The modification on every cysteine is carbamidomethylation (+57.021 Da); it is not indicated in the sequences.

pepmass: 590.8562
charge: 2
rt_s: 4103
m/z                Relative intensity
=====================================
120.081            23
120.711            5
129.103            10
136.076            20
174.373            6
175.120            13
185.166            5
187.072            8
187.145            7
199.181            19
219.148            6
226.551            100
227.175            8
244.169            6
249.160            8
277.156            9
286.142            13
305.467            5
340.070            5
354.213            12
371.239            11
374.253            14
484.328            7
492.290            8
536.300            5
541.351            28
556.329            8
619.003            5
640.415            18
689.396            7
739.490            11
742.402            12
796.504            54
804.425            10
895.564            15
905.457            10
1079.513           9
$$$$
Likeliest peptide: GDIVGVVGIPVR
How sure: confident
Mods: none | Formula: C53H93N15O15 | Bonds covered: 8 of 11 | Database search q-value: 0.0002 | Protein: Lysine--tRNA ligase (FOMPIDRAFT_1025114, S8DX32) | Residues the ladder does not order: G1-I3, P10-V11
Marked peaks:
y1: 175.120
b3: 286.142
y3-NH3: 354.213
y3: 371.239
y4: 484.328
y5: 541.351
y6: 640.415
y7: 739.490
y8: 796.504
y9: 895.564

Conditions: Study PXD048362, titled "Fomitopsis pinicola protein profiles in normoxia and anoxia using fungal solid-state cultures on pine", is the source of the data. The specimen is from Fomitopsis pinicola. Proteolysis: trypsin. MS used: Orbitrap Exploris 480.